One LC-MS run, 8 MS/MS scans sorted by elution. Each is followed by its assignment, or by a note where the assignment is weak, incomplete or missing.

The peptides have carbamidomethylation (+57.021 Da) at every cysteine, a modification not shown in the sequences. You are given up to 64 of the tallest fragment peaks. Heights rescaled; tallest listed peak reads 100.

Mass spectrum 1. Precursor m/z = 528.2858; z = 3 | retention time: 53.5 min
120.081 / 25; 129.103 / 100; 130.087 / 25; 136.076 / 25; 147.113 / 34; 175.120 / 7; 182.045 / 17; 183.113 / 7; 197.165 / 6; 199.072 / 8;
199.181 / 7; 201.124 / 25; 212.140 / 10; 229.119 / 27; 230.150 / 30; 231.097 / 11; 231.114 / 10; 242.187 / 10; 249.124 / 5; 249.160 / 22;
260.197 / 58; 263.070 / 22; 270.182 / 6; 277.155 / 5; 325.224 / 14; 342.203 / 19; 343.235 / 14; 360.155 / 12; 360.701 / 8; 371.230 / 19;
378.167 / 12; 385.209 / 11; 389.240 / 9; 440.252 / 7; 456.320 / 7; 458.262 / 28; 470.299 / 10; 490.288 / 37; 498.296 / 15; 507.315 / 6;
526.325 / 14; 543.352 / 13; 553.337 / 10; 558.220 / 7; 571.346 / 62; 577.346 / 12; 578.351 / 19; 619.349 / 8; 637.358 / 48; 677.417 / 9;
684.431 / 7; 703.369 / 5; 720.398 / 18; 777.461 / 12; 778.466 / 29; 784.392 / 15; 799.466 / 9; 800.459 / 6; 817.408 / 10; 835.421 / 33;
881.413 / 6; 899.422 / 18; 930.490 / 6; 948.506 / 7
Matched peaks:
y_1 147.113
y_2 260.197
y_3 389.240
y_4 490.288
y_5 637.358
y_6 784.392
y_7 899.422
b_2 230.150
b_3 343.235
b_4 458.262
b_5 571.346
b_6 684.431
y_1-H2O 129.103
y_1-NH3 130.087
y_2-H2O 242.187
y_3-H2O 371.230
y_5-H2O 619.349
y_6-CH4SO 720.398
y_7-CH4SO 835.421
y_7-H2O 881.413
y_8-CH4SO 948.506
b_2-H2O 212.140
b_3-H2O 325.224
b_4-H2O 440.252
b_5-H2O 553.337
a_5 543.352
int. LD-CO 201.124
int. LD 229.119
int. TE 231.097
int. FT-H2O 231.114
int. FT 249.124
int. DM(+15.99) 263.070
int. LDI 342.203
int. FTE-H2O 360.155
int. FTE 378.167
int. KLDI 470.299
imm(F) 120.081
Peptide: TKLDILDM(+15.99)FTEIK
Probability: 99%
Calculated monoisotopic mass: 1581.8324 Da; Error: +2.0 ppm; Order taken from the database: T1-K2

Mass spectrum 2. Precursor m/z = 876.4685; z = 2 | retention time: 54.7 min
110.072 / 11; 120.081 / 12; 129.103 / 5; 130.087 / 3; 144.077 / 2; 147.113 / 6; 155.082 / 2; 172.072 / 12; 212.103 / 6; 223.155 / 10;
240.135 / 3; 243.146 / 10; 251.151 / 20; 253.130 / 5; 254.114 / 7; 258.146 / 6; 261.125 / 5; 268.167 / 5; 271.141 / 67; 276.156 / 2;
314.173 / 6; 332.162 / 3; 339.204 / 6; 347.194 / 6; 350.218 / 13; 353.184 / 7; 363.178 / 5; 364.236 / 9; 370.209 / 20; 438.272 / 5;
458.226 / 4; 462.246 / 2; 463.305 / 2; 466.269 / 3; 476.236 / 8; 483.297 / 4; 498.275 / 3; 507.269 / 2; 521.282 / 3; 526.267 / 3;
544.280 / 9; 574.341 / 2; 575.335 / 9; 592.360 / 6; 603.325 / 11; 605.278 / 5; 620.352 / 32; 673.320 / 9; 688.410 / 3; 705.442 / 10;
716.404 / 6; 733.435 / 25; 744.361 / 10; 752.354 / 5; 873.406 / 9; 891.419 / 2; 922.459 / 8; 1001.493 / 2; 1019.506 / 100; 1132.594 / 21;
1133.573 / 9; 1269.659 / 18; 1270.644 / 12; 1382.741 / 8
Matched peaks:
y_1 147.113
y_2 276.156
y_3 347.194
y_4 476.236
y_5 605.278
y_6 752.354
y_8 922.459
y_9 1019.506
y_10 1132.594
y_11 1269.659
y_12 1382.741
b_2 172.072
b_3 271.141
b_4 370.209
b_5 483.297
b_6 620.352
b_7 733.435
b_11++ 574.341
y_1-H2O 129.103
y_1-NH3 130.087
y_2-H2O 258.146
y_4-H2O 458.226
y_9-H2O 1001.493
b_3-H2O 253.130
b_3-NH3 254.114
b_4-NH3 353.184
b_5-NH3 466.269
b_6-NH3 603.325
b_7-NH3 716.404
a_2 144.077
a_3 243.146
a_6 592.360
a_7 705.442
int. PG 155.082
int. IH-CO 223.155
int. IH 251.151
int. LPG 268.167
int. VIH 350.218
int. IHL 364.236
int. VIHL 463.305
int. PGLFE 544.280
int. PGLFEE 673.320
imm(H) 110.072
imm(F) 120.081
Peptide: NGVVIHLPGLFEEAEK
Probability: 99%
Calculated monoisotopic mass: 1750.9254 Da; Error: -1.7 ppm; Order taken from the database: N1-G2, G9-L10

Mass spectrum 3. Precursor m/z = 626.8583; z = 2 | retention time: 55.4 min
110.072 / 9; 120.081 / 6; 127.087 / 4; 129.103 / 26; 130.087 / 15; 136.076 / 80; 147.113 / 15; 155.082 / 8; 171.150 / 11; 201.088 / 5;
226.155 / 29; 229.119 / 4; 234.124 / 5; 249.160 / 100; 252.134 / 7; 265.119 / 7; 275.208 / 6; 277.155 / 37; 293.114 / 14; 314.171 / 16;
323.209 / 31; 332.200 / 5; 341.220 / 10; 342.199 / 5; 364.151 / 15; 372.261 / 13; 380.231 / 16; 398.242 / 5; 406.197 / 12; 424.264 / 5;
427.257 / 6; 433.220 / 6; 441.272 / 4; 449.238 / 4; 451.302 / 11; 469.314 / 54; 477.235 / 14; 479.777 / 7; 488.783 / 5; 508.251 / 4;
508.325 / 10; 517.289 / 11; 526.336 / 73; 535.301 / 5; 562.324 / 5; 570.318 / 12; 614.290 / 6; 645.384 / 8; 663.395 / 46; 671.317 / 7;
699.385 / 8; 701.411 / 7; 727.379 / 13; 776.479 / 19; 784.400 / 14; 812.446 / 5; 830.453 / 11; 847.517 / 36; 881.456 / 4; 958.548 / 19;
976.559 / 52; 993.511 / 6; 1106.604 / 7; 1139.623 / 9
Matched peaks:
y_1 147.113
y_2 275.208
y_3 372.261
y_4 469.314
y_5 526.336
y_6 663.395
y_6++ 332.200
y_7 776.479
y_8 847.517
y_8++ 424.264
y_9 976.559
y_9++ 488.783
y_10 1139.623
y_10++ 570.318
b_2 277.155
b_3 406.197
b_4 477.235
b_6 727.379
b_7 784.400
b_8 881.456
b_10 1106.604
y_1-H2O 129.103
y_1-NH3 130.087
y_4-H2O 451.302
y_7-NH3++ 380.231
y_9-H2O 958.548
y_9-H2O++ 479.777
a_2 249.160
a_4 449.238
a_6 699.385
int. GP-CO 127.087
int. GP 155.082
int. EA 201.088
int. PK 226.155
int. GPP 252.134
int. YE-CO 265.119
int. YE 293.114
int. EAL 314.171
int. PPK 323.209
int. YEA 364.151
imm(H) 110.072
imm(Y) 136.076
Peptide: LYEALHGPPKK
Probability: 99%
Calculated monoisotopic mass: 1251.6976 Da; Error: +3.6 ppm; Order taken from the database: none

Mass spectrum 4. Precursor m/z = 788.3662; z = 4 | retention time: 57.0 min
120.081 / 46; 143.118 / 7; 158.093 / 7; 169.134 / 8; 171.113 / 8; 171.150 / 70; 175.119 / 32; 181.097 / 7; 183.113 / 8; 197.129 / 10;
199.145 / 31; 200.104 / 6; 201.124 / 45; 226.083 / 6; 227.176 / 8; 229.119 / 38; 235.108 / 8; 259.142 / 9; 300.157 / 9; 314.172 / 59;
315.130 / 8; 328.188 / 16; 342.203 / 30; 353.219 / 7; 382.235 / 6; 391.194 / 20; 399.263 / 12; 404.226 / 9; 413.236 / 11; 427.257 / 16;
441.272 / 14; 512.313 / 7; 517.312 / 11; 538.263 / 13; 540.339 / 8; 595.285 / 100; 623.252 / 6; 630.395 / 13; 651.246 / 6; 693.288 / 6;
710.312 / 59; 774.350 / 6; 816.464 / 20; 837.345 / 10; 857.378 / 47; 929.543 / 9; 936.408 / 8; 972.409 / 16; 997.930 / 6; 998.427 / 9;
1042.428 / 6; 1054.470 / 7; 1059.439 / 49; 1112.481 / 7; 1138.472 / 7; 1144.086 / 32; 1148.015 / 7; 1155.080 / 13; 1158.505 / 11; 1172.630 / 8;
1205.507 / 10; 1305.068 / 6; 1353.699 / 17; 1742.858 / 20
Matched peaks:
y_1 175.119
y_3 391.194
y_4 538.263
y_5 595.285
y_6 710.312
y_7 857.378
y_8 972.409
y_9 1059.439
y_10 1158.505
y_1-NH3 158.093
y_6-NH3 693.288
int. DLV 328.188
imm(F) 120.081
Peptide: (+43.01)-GPVYSSKAARSGLRMCDLVSDFDGFSER
Probability: 90%
Calculated monoisotopic mass: 3149.4659 Da; Error: -9.6 ppm; Order taken from the database: G1-L18, S26-E27

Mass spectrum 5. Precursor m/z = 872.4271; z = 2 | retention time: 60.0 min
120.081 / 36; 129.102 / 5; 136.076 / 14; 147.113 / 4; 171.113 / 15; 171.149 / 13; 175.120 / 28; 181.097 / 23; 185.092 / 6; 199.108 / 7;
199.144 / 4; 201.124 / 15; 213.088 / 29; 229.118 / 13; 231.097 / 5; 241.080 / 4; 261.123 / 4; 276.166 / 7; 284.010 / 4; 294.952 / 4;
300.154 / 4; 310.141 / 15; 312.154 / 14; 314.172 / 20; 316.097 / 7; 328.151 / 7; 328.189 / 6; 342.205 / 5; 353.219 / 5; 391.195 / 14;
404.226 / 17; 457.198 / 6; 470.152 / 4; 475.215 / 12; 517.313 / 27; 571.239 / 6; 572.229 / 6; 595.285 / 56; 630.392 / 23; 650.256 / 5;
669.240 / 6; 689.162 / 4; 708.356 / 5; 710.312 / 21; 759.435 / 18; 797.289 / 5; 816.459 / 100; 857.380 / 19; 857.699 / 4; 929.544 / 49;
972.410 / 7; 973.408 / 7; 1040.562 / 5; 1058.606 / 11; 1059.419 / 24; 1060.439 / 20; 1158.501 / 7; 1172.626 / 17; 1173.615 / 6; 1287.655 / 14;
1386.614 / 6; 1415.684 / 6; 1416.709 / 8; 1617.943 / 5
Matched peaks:
y_1 175.120
y_2 276.166
y_3 404.226
y_4 517.313
y_5 630.392
y_6 759.435
y_7 816.459
y_8 929.544
y_10 1172.626
y_11 1287.655
y_12 1416.709
b_2 199.108
b_3 328.151
b_4 457.198
b_5 572.229
y_9-H2O 1040.562
b_2-H2O 181.097
b_3-H2O 310.141
b_6-NH3 669.240
b_7-H2O 797.289
a_2 171.113
a_3 300.154
int. TE-H2O 213.088
int. TE 231.097
Peptide: PTEQ(+0.98)DNEIGELLQTR
Probability: 98%
Calculated monoisotopic mass: 1742.8323 Da; Error: +4.2 ppm; Order taken from the database: P1-T2, N6-E7

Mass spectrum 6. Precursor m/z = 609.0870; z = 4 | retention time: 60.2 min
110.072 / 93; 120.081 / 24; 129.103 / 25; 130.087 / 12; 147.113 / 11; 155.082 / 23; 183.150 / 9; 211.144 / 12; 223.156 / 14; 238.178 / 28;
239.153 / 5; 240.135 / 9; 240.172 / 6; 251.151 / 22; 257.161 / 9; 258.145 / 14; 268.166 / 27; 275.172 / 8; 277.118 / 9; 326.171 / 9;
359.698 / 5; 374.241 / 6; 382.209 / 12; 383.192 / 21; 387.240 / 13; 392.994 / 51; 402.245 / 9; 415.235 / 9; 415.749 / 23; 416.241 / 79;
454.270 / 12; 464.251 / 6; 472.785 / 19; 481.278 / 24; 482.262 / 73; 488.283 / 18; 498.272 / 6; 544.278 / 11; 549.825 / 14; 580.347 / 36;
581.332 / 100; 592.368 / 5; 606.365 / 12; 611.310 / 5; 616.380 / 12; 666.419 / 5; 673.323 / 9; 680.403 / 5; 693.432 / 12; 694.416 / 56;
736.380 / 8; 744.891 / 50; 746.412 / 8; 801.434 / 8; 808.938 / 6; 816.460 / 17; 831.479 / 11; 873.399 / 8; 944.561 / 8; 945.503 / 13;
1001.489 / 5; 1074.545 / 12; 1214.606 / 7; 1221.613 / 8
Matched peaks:
y_1 147.113
y_2 275.172
y_3 374.241
y_4 488.283
y_5 616.380
y_7 816.460
y_8 945.503
y_9 1074.545
y_10 1221.613
y_10++ 611.310
y_13++ 744.891
y_14++ 801.434
y_1-H2O 129.103
y_1-NH3 130.087
y_2-H2O 257.161
y_2-NH3 258.145
y_8-H2O++ 464.251
y_13-NH3++ 736.380
int. LPG 268.166
int. PGLF 415.235
int. PGLFE 544.278
int. PGLFEE 673.323
imm(H) 110.072
imm(F) 120.081
Peptide: (+42.01)-IGNGVVIHLPGLFEEAEKNVQK
Probability: 99%
Calculated monoisotopic mass: 2432.3064 Da; Error: +5.1 ppm; Order taken from the database: I1-H8, P10-L12, A16-E17

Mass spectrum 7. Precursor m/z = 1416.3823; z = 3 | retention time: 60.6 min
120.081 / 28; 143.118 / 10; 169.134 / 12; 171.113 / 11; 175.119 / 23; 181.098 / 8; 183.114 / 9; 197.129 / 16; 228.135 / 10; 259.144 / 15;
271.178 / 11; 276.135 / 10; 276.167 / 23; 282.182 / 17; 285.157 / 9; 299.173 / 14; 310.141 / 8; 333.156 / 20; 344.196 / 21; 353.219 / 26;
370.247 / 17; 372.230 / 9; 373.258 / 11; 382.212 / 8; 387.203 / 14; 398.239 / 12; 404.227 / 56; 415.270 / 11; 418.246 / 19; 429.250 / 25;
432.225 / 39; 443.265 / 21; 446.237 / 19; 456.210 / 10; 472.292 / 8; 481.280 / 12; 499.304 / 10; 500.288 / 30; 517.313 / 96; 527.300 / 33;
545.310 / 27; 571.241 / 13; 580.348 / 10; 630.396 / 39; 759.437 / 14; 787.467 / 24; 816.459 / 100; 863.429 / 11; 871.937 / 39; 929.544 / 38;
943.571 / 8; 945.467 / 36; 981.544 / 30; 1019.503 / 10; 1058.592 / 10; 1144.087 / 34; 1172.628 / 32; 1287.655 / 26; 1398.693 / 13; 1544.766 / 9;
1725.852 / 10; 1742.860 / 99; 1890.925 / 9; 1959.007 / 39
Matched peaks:
y_1 175.119
y_2 276.167
y_3 404.227
y_4 517.313
y_5 630.396
y_6 759.437
y_7 816.459
y_8 929.544
y_9 1058.592
y_10 1172.628
y_11 1287.655
y_13 1544.766
y_15 1742.860
y_15++ 871.937
y_16++ 945.467
y_2-NH3 259.144
y_3-NH3 387.203
y_4-H2O 499.304
y_4-NH3 500.288
y_12-NH3 1398.693
y_15-NH3++ 863.429
int. GI-CO 143.118
int. GI 171.113
int. GIG 228.135
int. GAF 276.135
int. GIGA 299.173
int. PTEQ 456.210
int. PTEQD 571.241
imm(F) 120.081
Peptide: PPQN(+0.98)VGEVYGVVKAYTTRVGIGAFPTEQDNEIGELLQTR
Probability: 50%
Not ruled out: PPQ(+0.98)NVGEVYGVVKAYTTRVGIGAFPTEQDNEIGELLQTR (20%); PPQNVGEVYGVVKAYTTRVGIGAFPTEQDNEIGELLQTR with an M+1 precursor (20%)

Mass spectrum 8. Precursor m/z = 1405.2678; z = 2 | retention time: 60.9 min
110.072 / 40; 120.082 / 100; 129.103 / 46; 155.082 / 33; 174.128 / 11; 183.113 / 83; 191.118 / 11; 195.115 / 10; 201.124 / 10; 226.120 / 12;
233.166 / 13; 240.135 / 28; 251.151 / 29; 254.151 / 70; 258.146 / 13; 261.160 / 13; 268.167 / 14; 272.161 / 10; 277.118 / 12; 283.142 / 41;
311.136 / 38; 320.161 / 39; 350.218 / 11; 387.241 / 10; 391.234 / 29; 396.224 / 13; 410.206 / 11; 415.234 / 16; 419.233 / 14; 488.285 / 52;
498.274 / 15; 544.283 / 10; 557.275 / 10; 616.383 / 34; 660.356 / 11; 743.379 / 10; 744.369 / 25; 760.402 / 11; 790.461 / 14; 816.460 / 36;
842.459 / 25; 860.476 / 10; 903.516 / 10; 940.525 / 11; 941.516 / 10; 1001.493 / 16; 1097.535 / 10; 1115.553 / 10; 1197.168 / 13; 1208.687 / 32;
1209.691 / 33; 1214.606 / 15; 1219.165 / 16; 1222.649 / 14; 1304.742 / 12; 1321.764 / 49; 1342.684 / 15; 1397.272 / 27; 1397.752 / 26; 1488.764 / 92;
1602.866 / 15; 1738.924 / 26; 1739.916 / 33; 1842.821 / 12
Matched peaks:
y_4 488.285
y_5 616.383
y_7 816.460
y_13 1488.764
y_15 1738.924
b_2 201.124
b_3 272.161
b_4 419.233
b_8 760.402
b_12 1208.687
b_13 1321.764
y_1-H2O 129.103
y_2-NH3 258.146
b_2-H2O 183.113
b_3-H2O 254.151
b_8-NH3 743.379
b_10-H2O 940.525
b_10-NH3 941.516
b_13-NH3 1304.742
a_4 391.234
int. PG 155.082
int. FI-CO 233.166
int. IH 251.151
int. FI 261.160
int. LPG 268.167
int. FE 277.118
int. TAF 320.161
int. VIH 350.218
int. PGLF 415.234
int. PGLFE 544.283
imm(H) 110.072
imm(F) 120.082
b_12 iso1 1209.691
y_15 iso1 1739.916
Peptide: VTAFIGNGVVIHLPGLFEEAEKNVQK
Probability: 90%
Calculated monoisotopic mass: 2808.5174 Da; Error: +1.3 ppm; Order taken from the database: V1-T2, I5-G8, V9-I11, P14-E19, A20-E21, N23-K26

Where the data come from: The sample under study is from Homo sapiens. Method used for fragmentation: HCD.